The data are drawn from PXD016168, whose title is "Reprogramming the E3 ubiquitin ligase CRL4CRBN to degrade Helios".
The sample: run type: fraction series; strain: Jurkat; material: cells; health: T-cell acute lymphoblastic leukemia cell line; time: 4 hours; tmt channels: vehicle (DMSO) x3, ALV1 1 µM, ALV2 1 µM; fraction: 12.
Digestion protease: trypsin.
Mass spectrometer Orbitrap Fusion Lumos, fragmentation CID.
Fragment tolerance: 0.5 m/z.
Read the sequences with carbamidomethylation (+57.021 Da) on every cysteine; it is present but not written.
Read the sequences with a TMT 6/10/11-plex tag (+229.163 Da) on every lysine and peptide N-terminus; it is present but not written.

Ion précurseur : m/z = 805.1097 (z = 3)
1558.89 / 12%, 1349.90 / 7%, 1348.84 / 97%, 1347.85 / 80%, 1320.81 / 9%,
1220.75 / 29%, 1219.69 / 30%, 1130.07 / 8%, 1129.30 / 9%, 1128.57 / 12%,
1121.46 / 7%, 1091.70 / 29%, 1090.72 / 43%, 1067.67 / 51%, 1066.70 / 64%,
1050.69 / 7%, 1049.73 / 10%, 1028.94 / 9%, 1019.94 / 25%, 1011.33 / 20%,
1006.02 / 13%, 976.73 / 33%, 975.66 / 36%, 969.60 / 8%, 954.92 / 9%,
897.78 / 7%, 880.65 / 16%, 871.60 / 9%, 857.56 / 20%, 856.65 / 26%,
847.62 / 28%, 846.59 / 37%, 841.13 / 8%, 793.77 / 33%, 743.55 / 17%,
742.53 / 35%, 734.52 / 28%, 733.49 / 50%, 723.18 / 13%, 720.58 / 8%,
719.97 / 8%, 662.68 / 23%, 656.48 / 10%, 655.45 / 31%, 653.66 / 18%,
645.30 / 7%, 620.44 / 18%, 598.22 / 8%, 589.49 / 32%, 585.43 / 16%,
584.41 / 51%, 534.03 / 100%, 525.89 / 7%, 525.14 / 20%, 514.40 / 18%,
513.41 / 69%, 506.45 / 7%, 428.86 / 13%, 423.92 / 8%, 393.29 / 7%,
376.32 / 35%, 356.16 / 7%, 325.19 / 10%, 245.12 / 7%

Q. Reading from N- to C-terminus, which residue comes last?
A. K, that is, lysine.

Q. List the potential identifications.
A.
  YLNILEDEQPLNSAAHK [0.99]

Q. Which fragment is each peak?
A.
mz,ion
534.03,y(8)++
1347.85,b(9)+
513.41,y(2)+
1066.70,y(8)+
584.41,y(3)+
1067.67,y(8)+ M+1
733.49,b(4)+
1090.72,b(7)+
846.59,b(5)+
975.66,b(6)+
376.32,y(1)+
742.53,y(5)+
655.45,y(4)+
1219.69,b(8)+
1091.70,b(7)+ M+1
734.52,b(4)+ M+1
856.65,y(6)+
1019.94,b(16)++
662.68,y(10)++
1011.33,y(16)++
514.40,y(2)+ M+1
653.66,y(10)-H2O++
620.44,b(3)+
743.55,y(5)+ M+1
585.43,y(3)+ M+1
428.86,y(6)++
723.18,b(10)++
656.48,y(4)+ M+1
954.92,y(15)++
423.92,b(5)++
598.22,y(9)++
841.13,y(13)++
719.97,y(11)++
969.60,y(7)+
897.78,y(14)++
393.29,b(1)+
506.45,b(2)+

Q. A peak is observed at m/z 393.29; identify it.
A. The ion b(1)+ gives the peak at m/z 393.29; it corresponds to the first residue (Y), charge 1+.